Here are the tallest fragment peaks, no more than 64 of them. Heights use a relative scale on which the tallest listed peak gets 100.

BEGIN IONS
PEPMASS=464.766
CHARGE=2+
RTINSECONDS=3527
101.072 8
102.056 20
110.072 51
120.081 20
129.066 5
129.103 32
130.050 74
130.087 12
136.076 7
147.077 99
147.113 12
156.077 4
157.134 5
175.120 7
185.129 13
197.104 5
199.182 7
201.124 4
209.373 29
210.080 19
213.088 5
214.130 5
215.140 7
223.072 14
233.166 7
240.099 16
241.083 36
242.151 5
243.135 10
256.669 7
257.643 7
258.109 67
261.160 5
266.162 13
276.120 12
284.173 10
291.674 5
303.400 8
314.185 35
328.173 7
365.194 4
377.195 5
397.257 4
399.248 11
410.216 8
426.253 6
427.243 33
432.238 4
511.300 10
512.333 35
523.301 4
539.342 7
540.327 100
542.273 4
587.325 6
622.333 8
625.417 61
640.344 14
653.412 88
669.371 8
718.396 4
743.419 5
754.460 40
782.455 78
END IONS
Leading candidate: GRNVIIEQ, confident, 99%
Mods: none
Monoisotopic mass: 927.5138 Da
Backbone bonds with an ion: 6 of 7
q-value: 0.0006
Cleavage: one end was not made by the enzyme
Ion assignments: 147.077 y1+, 276.120 y2+, 214.130 b2+, 328.173 b3+, 427.243 b4+, 540.327 b5+, 653.412 b6+, 782.455 b7+, 129.066 y1-H2O+, 130.050 y1-NH3+, 258.109 y2-H2O+, 197.104 b2-NH3+, 410.216 b4-NH3+, 523.301 b5-NH3+, 399.248 a4+, 512.333 a5+, 625.417 a6+, 754.460 a7+, 215.140 internal IE-CO, 243.135 internal IE, 101.072 imm. Q, 102.056 imm. E

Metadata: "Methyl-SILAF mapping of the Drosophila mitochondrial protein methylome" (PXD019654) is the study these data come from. The sample was sourced from Drosophila melanogaster. The protease here was trypsin. These are HCD spectra.